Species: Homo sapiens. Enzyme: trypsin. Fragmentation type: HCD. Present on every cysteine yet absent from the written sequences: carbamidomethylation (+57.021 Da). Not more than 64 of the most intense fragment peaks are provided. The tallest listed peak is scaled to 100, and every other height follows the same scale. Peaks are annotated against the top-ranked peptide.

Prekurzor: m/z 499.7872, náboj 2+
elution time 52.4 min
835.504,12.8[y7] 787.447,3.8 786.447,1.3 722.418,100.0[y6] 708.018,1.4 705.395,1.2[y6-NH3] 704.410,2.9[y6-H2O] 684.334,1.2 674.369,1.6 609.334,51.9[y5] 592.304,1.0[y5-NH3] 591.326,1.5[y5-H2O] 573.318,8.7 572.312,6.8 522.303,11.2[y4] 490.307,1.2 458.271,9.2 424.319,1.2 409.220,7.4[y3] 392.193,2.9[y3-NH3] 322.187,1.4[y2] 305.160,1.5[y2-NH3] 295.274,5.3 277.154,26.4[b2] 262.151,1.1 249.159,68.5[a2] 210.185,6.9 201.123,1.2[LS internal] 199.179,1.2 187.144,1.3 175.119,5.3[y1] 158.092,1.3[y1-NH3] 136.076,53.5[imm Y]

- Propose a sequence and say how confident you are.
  {"YLLSLSFR": 0.90, "YILSLSFR": 0.10}

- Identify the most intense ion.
  At m/z 722.418: y6, corresponding to the last 6 residues (LSLSFR), charge 1+.